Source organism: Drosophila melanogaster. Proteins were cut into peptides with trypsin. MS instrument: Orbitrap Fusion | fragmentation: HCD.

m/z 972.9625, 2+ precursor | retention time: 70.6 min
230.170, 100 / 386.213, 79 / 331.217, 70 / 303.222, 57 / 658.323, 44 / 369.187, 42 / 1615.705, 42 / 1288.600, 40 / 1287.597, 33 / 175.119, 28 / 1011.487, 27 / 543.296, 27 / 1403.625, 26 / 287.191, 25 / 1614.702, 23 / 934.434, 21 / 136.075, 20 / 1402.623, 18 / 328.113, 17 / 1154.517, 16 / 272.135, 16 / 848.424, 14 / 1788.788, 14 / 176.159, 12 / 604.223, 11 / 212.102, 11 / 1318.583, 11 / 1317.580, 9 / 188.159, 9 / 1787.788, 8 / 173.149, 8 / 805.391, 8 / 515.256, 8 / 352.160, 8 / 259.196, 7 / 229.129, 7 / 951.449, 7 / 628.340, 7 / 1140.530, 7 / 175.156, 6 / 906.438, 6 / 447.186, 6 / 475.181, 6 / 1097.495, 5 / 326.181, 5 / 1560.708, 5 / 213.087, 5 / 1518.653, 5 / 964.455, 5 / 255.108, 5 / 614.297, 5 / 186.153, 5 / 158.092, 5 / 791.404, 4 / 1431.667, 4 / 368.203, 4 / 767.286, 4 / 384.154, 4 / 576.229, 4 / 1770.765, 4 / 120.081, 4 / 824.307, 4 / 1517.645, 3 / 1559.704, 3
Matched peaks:
immonium F 120.081
immonium Y 136.075
y1-NH3 158.092
y1 175.119
int(PN) 212.102
int(PD) 213.087
intact tag 230.170
y2-NH3 272.135
a1 303.222
int(PDD) 328.113
b1 331.217
y3-H2O 368.203
y3-NH3 369.187
int(YGY) 384.154
y3 386.213
int(PDDF) 475.181
y4 515.256
b3 543.296
int(PDDFE) 604.223
y5 628.340
b4 658.323
int(PDDFEY) 767.286
y6 791.404
b5 805.391
y7 848.424
a6 906.438
b6 934.434
precursor-NH3^2+ 964.455
y8 1011.487
b7 1097.495
y9 1140.530
b8 1154.517
y10 1287.597
y10 isotope 1288.600
b9 1317.580
b9 isotope 1318.583
y11 1402.623
y11 isotope 1403.625
y12 1517.645
y12 isotope 1518.653
b11 1559.704
b11 isotope 1560.708
y13 1614.702
y13 isotope 1615.705
Candidate: [TMT6plex]-TPDDFEYGYLEPNR
How sure: 99%
Mods: a TMT 6/10/11-plex tag on the N-terminus
Formula: C85[13C]4H126N19[15N]O29
Precursor error: +0.0 ppm
Intensity explained: 86%
Bond coverage: 12 of 13
From protein: NADH dehydrogenase [ubiquinone] 1 alpha subcomplex assembly factor 4 (NdufAF4, Q9VH39)
Protein positions: 107-120
Species: Drosophila melanogaster
Neutral mass: 1943.910 Da
Order taken from the database: P12-N13